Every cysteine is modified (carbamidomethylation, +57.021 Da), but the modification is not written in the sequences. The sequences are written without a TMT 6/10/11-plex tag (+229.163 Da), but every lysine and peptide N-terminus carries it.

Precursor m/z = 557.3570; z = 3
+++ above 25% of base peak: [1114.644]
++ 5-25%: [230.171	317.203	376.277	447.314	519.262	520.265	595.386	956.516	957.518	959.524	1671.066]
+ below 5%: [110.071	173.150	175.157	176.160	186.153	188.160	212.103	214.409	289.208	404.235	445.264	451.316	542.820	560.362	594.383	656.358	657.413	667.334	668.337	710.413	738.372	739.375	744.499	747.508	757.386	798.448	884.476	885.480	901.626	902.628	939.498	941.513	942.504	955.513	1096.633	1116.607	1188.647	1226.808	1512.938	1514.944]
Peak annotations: 230.171 is whole tag | 376.277 is y1 | 447.314 is y2 | 317.203 is b1 | 445.264 is b2 | 289.208 is a1 | 656.358 is b4 | 451.316 is y4++ | 901.626 is y4
Top hit: SQPNIPKAK
Est. probability: 90%
Not ruled out: none in contention
Molecular formula: C67[13C]12H135N16[15N]3O19
Error: -0.2 ppm
Backbone bonds with an ion: 6 of 8
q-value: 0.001
Taxon: Homo sapiens
Residues the ladder does not order: P3-N4, P6-K7

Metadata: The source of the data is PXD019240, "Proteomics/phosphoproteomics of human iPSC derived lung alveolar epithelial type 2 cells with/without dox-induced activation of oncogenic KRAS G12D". Organism of origin: Homo sapiens. Experimental condition: strain: iPSC line with NKX2-1 GFP and SFTPC tdTomato reporters; material: iPSC-derived alveolar epithelial type 2 cells; genotype: doxycycline-inducible KRAS G12D in AAVS1; extract: whole proteome; tmt mix: doxycycline vs vehicle. Proteins were cut into peptides with trypsin. Spectrometer: Q Exactive HF-X. Fragments with a clear isotope pattern were recalculated as singly charged ions.